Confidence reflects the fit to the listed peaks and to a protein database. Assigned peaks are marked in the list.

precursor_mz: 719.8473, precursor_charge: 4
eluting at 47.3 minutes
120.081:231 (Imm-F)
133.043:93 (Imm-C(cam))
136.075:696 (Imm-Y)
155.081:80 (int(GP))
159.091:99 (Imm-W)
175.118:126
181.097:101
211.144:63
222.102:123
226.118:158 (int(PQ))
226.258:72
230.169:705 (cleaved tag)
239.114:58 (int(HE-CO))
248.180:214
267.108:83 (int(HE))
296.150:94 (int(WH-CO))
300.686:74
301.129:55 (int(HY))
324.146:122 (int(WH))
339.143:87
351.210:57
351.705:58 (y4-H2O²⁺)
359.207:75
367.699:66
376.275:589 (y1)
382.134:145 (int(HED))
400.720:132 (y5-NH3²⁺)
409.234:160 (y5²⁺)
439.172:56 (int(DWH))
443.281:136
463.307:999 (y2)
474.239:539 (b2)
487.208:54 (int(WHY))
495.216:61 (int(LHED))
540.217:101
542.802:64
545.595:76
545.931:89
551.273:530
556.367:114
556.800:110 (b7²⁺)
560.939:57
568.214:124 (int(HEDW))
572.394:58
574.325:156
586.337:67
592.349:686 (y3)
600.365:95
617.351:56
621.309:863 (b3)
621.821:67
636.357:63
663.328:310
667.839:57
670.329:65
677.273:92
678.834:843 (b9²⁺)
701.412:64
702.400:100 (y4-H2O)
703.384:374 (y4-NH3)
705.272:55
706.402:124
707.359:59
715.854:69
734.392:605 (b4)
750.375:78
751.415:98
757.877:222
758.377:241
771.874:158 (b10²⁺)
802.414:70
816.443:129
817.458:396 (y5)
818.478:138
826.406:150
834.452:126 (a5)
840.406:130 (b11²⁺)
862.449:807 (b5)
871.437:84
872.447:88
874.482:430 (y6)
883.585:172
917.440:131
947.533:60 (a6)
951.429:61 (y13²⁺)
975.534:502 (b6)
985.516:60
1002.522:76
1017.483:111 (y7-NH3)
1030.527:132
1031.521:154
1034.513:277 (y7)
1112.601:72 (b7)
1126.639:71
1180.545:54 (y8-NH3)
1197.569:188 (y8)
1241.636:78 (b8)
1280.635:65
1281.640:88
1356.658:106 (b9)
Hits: {"[TMT6plex]-EDFLQLHEDWHYC[Carbamidomethyl]GPQESK[TMT6plex]": "99%"}
PTMs: a TMT 6/10/11-plex tag on the N-terminus, carbamidomethylation on C13 and a TMT 6/10/11-plex tag on K19 | Chemical formula: C123[13C]8H188N30[15N]2O39S | Theoretical neutral mass: 2875.3641 Da | Error: -1.4 ppm | Explained intensity: 68% | Backbone bonds with an ion: 16 of 18

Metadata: Source organism: Homo sapiens. Experimental condition: strain: SaOS-2; material: osteosarcoma cells; tmt mix: MST4 overexpression and empty vector control, three replicates each. Proteolysis was carried out with trypsin. Tandem mass spectra were obtained on Orbitrap Fusion by means of HCD fragmentation.